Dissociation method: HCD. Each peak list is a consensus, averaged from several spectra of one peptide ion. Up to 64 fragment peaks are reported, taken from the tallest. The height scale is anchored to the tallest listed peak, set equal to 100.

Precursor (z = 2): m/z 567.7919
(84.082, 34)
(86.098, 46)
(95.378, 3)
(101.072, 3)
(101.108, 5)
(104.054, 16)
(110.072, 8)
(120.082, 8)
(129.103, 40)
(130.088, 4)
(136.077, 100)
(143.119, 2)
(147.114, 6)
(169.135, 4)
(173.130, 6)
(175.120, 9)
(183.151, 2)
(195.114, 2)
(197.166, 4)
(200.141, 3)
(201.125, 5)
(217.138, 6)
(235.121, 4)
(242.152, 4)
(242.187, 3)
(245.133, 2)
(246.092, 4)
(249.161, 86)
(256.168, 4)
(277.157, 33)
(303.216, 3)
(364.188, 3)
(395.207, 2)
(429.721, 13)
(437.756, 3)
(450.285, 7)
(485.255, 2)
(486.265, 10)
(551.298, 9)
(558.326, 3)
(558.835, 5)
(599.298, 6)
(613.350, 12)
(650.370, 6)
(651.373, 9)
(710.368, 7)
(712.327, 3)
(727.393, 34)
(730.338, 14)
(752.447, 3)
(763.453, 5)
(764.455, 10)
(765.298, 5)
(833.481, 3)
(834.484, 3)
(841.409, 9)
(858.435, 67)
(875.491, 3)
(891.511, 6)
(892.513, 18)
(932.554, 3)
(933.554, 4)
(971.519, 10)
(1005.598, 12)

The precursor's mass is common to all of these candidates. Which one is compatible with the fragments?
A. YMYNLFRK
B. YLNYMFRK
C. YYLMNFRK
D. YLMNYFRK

The answer is D.

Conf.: 99%
Annotated peaks: {"imm(K-NH3)": 84.08, "imm(L/I)": 86.10, "imm(K)": 101.11, "imm(M)": 104.05, "imm(F)": 120.08, "y1-H2O": 129.10, "y1-NH3": 130.09, "imm(Y)": 136.08, "y1": 147.11, "internal-LM-CO": 217.14, "internal-LM": 245.13, "internal-MN": 246.09, "a2": 249.16, "b2": 277.16, "y2": 303.22, "y6 2+": 429.72, "y3": 450.29, "y7 2+": 486.27, "y4": 613.35, "y5-NH3": 710.37, "y5": 727.39, "y6-NH3": 841.41, "y6": 858.44, "y7": 971.52}